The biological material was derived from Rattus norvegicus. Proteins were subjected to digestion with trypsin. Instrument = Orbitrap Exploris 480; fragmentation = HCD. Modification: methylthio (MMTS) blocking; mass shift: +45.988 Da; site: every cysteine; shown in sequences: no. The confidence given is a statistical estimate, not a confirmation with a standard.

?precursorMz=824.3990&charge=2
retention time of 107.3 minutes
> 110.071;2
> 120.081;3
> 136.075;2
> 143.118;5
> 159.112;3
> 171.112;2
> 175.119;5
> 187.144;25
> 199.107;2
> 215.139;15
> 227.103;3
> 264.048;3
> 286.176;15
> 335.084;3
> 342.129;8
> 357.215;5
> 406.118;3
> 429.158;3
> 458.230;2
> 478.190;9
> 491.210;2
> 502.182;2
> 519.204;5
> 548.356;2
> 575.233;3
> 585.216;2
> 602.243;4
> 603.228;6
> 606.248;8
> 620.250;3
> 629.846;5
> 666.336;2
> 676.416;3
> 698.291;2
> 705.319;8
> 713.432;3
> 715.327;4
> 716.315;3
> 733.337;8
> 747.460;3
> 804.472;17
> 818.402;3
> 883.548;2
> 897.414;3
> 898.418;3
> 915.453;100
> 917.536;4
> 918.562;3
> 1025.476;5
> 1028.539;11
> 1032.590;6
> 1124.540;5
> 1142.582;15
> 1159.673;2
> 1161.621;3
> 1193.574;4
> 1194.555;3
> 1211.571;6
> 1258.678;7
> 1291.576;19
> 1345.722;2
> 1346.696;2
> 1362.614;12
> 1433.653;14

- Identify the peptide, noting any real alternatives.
  TIAACNLPIVQGPCR
Assignment confidence: very high
Other contenders: n/a

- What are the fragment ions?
  - 175.12: y1
- 478.19: y4
- 606.25: y5
- 705.32: y6
- 818.40: y7
- 915.45: y8
- 458.23: y8^2
- 1028.54: y9
- 1142.58: y10
- 1291.58: y11
- 1362.61: y12
- 1433.65: y13
- 215.14: b2
- 286.18: b3
- 357.22: b4
- 620.25: b6
- 733.34: b7
- 898.42: y8-NH3
- 602.24: b6-H2O
- 603.23: b6-NH3
- 715.33: b7-H2O
- 716.32: b7-NH3
- 187.14: a2
- 264.05: int CN
- 335.08: int ACN
- 406.12: int AACN